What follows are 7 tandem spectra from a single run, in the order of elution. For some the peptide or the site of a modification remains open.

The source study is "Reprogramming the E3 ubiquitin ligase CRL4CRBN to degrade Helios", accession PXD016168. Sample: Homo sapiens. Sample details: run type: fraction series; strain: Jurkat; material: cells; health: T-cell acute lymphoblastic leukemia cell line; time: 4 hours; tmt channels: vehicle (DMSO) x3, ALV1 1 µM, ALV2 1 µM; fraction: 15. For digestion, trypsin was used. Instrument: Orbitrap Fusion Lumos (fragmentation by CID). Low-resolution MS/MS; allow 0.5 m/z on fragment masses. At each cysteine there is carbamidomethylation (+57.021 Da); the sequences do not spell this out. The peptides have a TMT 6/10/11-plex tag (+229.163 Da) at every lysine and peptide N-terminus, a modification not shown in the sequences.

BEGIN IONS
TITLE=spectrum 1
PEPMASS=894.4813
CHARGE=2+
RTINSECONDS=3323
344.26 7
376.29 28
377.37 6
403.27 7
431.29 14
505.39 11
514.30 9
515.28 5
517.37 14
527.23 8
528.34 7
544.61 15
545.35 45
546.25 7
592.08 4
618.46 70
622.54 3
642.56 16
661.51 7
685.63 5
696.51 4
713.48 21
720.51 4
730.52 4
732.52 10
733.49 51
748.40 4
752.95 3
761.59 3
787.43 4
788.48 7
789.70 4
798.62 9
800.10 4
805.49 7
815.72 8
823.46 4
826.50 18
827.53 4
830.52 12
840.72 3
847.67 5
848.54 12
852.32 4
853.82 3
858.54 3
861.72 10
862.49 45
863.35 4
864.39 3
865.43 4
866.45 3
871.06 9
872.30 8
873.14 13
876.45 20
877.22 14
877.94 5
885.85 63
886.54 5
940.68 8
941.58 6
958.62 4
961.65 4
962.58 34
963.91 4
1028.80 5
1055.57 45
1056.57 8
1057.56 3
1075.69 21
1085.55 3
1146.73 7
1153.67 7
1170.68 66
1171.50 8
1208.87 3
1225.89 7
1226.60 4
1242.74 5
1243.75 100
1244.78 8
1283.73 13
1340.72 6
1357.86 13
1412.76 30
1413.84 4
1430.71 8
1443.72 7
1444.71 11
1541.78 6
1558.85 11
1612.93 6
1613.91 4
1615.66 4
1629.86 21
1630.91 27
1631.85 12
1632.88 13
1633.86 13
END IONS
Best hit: NSNPALNDN[Deamidated]LEK
Assignment confidence: 99%
Modified residues: deamidation on N9
Mass error: +0.8 ppm
What each peak is: 344.26 = b1; 376.29 = y1; 377.37 = y1 M+1; 403.27 = a2; 431.29 = b2; 505.39 = y2; 517.37 = a3; 545.35 = b3; 546.25 = b3 M+1; 618.46 = y3; 622.54 = y9^2; 642.56 = b4; 696.51 = b5-NH3; 713.48 = b5; 733.49 = y4; 826.50 = b6; 827.53 = b6 M+1; 830.52 = y5-H2O; 848.54 = y5; 885.85 = p-H2O^2; 940.68 = b7; 941.58 = b7 M+1; 962.58 = y6; 1055.57 = b8; 1056.57 = b8 M+1; 1075.69 = y7; 1146.73 = y8; 1153.67 = b9-NH3; 1170.68 = b9; 1171.50 = b9 M+1; 1243.75 = y9; 1244.78 = y9 M+1; 1283.73 = b10; 1340.72 = y10-NH3; 1357.86 = y10; 1412.76 = b11; 1413.84 = b11 M+1; 1444.71 = y11

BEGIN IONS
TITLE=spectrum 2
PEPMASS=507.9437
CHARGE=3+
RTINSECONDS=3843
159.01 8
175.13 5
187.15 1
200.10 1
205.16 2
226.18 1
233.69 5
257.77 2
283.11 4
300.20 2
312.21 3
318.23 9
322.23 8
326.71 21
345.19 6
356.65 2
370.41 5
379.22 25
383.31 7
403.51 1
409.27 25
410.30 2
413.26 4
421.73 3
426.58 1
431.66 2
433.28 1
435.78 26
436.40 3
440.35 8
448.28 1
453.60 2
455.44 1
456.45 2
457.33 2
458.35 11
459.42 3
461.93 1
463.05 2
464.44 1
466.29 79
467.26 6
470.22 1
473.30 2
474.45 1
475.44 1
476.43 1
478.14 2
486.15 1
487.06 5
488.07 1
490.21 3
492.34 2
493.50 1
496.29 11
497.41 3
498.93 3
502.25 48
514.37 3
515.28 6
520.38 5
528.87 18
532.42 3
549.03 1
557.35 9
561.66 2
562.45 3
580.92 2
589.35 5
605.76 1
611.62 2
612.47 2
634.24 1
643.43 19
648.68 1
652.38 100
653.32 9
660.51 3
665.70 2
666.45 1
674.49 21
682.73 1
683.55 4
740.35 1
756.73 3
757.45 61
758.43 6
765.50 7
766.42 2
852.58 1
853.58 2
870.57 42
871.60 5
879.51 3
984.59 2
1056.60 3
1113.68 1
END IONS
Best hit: N[Deamidated]LGQNLWGPHR
Assignment confidence: 99%
Modified residues: deamidation on N1
Mass error: +2.7 ppm
What each peak is: 159.01 = imm W; 175.13 = y1; 205.16 = y3^2; 233.69 = y4^2; 312.21 = y2; 322.23 = b4^2; 326.71 = y5^2; 345.19 = b1; 379.22 = b5^2; 383.31 = y6^2; 409.27 = y3; 410.30 = y3 M+1; 435.78 = b6^2; 458.35 = b2; 459.42 = b2 M+1; 466.29 = y4; 467.26 = y4 M+1; 502.25 = p-H2O^3; 515.28 = b3; 528.87 = b7^2; 557.35 = b8^2; 589.35 = y10^2; 643.43 = b4; 652.38 = y5; 653.32 = y5 M+1; 674.49 = b10^2; 757.45 = b5; 758.43 = b5 M+1; 765.50 = y6; 766.42 = y6 M+1; 870.57 = b6; 871.60 = b6 M+1; 879.51 = y7; 1056.60 = b7

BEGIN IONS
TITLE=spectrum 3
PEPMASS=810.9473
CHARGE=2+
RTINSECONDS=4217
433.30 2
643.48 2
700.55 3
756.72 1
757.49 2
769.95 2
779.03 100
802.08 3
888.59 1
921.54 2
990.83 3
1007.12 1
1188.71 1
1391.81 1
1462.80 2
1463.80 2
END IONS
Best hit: PASTM[Oxidation]GMGPLGK
Assignment confidence: 80%
Next best: PASTMGM[Oxidation]GPLGK, 5%
What each peak is (best match): 433.30 = y2; 643.48 = y4; 700.55 = y5; 802.08 = p-H2O^2; 921.54 = b7; 1188.71 = b10

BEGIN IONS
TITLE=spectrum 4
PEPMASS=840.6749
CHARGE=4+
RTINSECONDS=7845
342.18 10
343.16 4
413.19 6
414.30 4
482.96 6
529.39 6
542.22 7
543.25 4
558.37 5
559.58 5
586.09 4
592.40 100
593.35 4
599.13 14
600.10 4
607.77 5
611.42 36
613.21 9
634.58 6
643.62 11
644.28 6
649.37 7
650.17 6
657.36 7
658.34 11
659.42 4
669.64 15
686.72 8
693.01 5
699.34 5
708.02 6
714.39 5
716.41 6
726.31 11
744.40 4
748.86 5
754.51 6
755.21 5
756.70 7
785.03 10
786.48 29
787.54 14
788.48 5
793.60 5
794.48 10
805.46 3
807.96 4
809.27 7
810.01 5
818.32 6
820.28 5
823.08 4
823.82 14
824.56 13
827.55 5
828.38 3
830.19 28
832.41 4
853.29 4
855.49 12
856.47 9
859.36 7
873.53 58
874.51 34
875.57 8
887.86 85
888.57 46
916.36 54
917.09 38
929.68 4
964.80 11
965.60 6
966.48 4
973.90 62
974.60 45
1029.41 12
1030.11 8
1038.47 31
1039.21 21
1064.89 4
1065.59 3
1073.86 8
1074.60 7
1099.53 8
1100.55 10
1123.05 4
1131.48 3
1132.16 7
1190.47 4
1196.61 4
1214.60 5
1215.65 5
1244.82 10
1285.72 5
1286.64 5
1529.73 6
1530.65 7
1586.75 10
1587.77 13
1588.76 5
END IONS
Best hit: IGEEQSPEDAEDGPPELLFIHGGHT[Formyl]AK
Assignment confidence: 85%
Modified residues: formylation on T25
Mass error: -0.5 ppm
What each peak is: 529.39 = b3; 558.37 = y3-H2O; 592.40 = y14^3; 611.42 = y15^3; 613.21 = y9^2; 643.62 = b10^2 or y16-H2O^3; 658.34 = b4; 659.42 = b4 M+1; 669.64 = y10^2; 726.31 = y11^2; 785.03 = b13-H2O^2; 786.48 = b5; 787.54 = b5 M+1; 827.55 = y6; 830.19 = y13-H2O^2 or y21^3; 855.49 = b6-H2O; 873.53 = b6; 874.51 = b6 M+1; 887.86 = y14^2; 916.36 = y15^2; 964.80 = y7 or y16-H2O^2; 973.90 = y16^2; 1038.47 = y17^2; 1073.86 = y18^2; 1099.53 = b8; 1196.61 = b9-H2O; 1214.60 = b9; 1285.72 = b10; 1529.73 = b12; 1586.75 = b13

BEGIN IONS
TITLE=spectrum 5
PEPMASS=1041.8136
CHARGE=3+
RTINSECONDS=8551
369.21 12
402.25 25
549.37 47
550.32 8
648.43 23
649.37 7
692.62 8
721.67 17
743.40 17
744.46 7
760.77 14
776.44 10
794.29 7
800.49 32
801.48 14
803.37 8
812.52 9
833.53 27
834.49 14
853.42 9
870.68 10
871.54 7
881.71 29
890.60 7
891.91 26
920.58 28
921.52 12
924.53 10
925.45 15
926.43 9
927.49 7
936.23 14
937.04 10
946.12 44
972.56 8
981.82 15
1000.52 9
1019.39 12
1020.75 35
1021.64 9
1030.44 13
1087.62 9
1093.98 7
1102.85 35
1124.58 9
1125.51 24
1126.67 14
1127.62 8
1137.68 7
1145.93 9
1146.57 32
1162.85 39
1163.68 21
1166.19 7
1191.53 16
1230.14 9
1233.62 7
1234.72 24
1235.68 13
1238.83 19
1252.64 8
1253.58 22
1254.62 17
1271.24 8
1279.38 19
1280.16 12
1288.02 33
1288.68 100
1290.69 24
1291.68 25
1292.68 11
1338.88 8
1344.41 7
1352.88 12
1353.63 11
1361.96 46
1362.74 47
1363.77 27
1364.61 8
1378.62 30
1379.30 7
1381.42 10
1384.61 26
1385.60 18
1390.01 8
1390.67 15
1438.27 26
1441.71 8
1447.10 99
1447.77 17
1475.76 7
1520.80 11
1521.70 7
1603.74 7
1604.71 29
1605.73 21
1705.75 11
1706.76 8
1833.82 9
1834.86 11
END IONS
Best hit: CDN[Deamidated]SSMSLQMGYTQGANQSGQVFGLGR
Assignment confidence: 80%
Next best: CDNSSMSLQ[Deamidated]MGYTQGANQSGQVFGLGR, 10%
What each peak is (best match): 402.25 = y4; 549.37 = y5; 550.32 = y5 M+1; 648.43 = y6; 649.37 = y6 M+1; 760.77 = y15^2; 776.44 = y7; 794.29 = b5; 833.53 = y8; 834.49 = y8 M+1; 853.42 = b13^2; 870.68 = y17^2; 920.58 = y9; 921.52 = y9 M+1; 925.45 = b6; 926.43 = b6 M+1; 936.23 = y18^2; 946.12 = b15^2; 972.56 = b16-H2O^2; 1102.85 = b18^2; 1125.51 = b8; 1126.67 = b8 M+1; 1145.93 = b19^2; 1162.85 = y11; 1163.68 = y11 M+1; 1233.62 = y12; 1238.83 = b21^2; 1252.64 = y24^2; 1253.58 = b9; 1254.62 = b9 M+1; 1288.02 = b22^2; 1290.69 = y13; 1352.88 = b23-H2O^2; 1361.96 = b23^2; 1384.61 = b10; 1385.60 = b10 M+1; 1390.01 = b24^2; 1441.71 = b11; 1447.10 = b25^2; 1604.71 = b12; 1605.73 = b12 M+1; 1705.75 = b13; 1706.76 = b13 M+1; 1833.82 = b14; 1834.86 = b14 M+1

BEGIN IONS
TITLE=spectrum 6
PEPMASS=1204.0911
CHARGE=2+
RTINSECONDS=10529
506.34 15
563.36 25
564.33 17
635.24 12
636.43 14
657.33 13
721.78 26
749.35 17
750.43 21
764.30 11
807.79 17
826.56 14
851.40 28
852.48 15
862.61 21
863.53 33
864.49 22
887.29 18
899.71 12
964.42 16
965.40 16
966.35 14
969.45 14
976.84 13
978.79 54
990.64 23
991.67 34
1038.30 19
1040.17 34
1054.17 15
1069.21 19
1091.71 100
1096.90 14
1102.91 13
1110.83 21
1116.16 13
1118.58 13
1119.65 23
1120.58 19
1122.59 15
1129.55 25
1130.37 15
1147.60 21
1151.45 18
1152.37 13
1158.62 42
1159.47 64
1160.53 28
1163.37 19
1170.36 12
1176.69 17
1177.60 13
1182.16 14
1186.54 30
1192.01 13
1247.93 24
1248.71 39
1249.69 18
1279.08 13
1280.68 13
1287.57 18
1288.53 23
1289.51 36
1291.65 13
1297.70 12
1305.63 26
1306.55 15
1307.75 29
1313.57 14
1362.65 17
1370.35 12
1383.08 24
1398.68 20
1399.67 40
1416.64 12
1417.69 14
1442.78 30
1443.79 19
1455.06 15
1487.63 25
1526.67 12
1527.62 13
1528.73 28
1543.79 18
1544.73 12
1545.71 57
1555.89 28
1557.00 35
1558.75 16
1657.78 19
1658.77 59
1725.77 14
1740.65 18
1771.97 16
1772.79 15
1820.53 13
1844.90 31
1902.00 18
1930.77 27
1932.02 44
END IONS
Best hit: VFSWLQQ[Deamidated]EGHLSEEEMAR at M+1
Assignment confidence: 85%
Next best: VFSWLQ[Deamidated]QEGHLSEEEMAR at M+1, 5%
Modified residues: deamidation on Q7
What each peak is (best match): 506.34 = y4; 563.36 = b3; 635.24 = y5; 749.35 = b4; 764.30 = y6; 851.40 = y7; 852.48 = y7 M+1; 862.61 = b5; 964.42 = y8; 990.64 = b6; 1119.65 = b7; 1120.58 = b7 M+1; 1158.62 = y10; 1248.71 = b8; 1249.69 = b8 M+1; 1287.57 = y11; 1305.63 = b9; 1306.55 = b9 M+1; 1398.68 = y12-H2O; 1399.67 = y12-NH3; 1416.64 = y12; 1442.78 = b10; 1443.79 = b10 M+1; 1526.67 = y13-H2O; 1544.73 = y13; 1555.89 = b11; 1657.78 = y14; 1771.97 = b13; 1772.79 = b13 M+1; 1930.77 = y16

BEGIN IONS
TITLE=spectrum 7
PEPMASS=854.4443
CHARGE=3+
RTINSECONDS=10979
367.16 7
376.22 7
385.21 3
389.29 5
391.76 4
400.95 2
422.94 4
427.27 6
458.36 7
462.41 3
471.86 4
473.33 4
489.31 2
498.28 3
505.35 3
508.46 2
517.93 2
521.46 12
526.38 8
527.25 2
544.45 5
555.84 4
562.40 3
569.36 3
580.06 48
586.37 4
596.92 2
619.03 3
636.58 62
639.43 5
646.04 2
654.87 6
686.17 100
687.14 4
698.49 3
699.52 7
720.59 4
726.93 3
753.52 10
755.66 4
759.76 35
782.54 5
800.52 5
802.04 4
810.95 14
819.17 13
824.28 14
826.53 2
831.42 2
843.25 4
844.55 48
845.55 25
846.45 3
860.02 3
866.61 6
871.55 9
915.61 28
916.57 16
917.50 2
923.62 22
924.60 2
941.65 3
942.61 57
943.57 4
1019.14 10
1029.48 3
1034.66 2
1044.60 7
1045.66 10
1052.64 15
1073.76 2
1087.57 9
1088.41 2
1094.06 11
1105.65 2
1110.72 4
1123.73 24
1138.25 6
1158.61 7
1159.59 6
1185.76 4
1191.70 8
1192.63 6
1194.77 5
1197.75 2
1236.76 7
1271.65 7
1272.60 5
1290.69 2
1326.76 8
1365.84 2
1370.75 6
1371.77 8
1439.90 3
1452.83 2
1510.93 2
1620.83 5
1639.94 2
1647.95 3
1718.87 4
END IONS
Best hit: none found